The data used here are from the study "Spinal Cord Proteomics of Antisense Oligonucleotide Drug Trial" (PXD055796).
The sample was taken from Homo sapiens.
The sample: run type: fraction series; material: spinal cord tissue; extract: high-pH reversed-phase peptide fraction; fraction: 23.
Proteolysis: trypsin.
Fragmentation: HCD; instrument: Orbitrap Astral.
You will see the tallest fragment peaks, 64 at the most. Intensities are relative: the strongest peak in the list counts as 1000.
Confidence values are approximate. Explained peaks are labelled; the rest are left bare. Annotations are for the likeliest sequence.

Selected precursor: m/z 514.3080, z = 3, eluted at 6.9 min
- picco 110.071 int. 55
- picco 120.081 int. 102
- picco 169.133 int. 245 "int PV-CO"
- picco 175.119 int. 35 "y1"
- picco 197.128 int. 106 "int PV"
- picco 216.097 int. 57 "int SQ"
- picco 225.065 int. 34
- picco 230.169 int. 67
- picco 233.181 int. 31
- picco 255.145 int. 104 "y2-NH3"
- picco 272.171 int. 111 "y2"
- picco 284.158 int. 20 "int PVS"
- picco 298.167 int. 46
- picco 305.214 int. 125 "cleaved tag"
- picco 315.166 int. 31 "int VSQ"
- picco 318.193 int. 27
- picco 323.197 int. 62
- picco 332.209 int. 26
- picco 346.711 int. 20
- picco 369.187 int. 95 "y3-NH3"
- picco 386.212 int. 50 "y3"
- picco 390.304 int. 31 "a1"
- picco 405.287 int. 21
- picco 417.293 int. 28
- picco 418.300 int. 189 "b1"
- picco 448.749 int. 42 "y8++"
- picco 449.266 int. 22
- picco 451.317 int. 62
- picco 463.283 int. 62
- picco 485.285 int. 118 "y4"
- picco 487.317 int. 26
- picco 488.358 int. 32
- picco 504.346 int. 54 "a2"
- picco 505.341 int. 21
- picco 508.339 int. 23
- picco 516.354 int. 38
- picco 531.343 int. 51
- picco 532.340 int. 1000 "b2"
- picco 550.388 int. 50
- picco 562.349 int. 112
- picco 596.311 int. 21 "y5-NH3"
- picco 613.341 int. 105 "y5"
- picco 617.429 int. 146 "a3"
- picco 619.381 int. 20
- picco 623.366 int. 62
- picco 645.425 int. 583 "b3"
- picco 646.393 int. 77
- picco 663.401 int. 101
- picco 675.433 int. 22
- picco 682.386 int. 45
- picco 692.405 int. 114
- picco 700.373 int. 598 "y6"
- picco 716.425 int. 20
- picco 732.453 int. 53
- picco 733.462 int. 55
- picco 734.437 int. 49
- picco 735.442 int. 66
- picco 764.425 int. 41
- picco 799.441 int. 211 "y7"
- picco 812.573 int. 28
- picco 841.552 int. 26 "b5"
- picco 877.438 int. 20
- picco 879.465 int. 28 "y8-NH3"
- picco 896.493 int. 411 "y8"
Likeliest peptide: (tmtpro)-LNIPVSQVNPR (very strong)
Mods: a TMTpro tag on the N-terminus; Formula: C62[13C]7H118N18[15N]2O19; Matched intensity: 72%; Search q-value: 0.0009; Neutral mass: 1539.902 Da